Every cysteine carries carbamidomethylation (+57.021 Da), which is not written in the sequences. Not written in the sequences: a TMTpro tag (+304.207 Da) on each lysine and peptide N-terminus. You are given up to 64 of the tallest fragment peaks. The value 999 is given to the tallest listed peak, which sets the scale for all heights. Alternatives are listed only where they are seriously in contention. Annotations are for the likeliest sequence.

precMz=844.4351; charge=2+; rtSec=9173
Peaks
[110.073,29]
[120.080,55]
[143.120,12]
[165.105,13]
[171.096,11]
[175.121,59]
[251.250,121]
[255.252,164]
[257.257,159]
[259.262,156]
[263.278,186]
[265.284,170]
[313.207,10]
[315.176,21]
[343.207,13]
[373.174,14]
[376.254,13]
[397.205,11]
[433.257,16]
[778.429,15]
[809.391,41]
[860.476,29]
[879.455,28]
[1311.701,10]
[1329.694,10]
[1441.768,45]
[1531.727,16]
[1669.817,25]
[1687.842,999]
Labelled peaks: 175.121: y1, 809.391: y6, 376.254: b1, 879.455: b6, 1687.842: p, 120.080: imm. F
Candidate sequences:
1) ASGIMDMLFQDR - 90%
Mods: only the fixed ones
Chemical formula: C66[13C]7H119N17[15N]2O22S2
Mass error: +9.6 ppm
Share of listed intensity explained: 49%
Backbone bonds with an ion: 3 of 11
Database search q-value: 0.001
Organism: Cricetulus griseus
Precursor neutral mass: 1686.856 Da

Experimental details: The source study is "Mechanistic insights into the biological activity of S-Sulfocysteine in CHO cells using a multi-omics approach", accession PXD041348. The sample was sourced from Cricetulus griseus. Conditions of this sample: run type: fraction series; strain: CHO-K1 GS; material: cells; extract: tryptic peptides, high pH reversed-phase fraction; fraction: fraction 3. The digest was prepared with trypsin. The mass spectrometer used for acquisition was timsTOF Pro.